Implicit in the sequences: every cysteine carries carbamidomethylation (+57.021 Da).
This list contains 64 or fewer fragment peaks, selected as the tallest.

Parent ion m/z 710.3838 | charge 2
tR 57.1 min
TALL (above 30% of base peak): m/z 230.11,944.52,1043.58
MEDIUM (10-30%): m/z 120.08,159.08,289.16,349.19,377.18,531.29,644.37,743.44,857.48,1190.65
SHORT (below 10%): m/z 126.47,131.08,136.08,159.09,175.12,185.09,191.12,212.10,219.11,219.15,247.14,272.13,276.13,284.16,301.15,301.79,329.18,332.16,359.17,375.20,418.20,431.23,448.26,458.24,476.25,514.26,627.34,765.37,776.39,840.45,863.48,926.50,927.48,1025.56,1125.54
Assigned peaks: y8 at 944.52; y9 at 1043.58; b3 at 230.11; y5 at 644.37; y7 at 857.48; b2 at 159.08; F immonium at 120.08; y4 at 531.29; a4 at 349.19; y10 at 1190.65; b4 at 377.18; y2 at 289.16; y6 at 743.44; y3 at 418.20; internal FV-28 at 219.15; b5 at 476.25; y1 at 175.12; a5 at 448.26; internal AF at 219.11; internal GAF at 276.13; b4-18 at 359.17; y8-17 at 927.48; b3-18 at 212.10; internal VSN at 301.15; internal AF-28 at 191.12; y2-17 at 272.13; b8 at 776.39; y8-18 at 926.50; internal FV at 247.14; a2 at 131.08; b5-18 at 458.24; y7-17 at 840.45; y4-17 at 514.26; internal GAFV at 375.20
Likeliest peptide: TGAFVSNVLLENR
Estimated confidence: 0.99
Calculated mass: 1418.7518 Da
Bond coverage: 11 of 12
Source protein: Uncharacterized protein (SMACR_04566, A0A8S9A3H8)
Observed mass: 1418.753 Da
Order not shown by the fragments: T1-G2

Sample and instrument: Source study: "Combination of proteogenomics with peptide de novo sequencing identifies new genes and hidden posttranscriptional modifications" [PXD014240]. The biological source of the sample is Sordaria macrospora. The digesting enzyme was trypsin.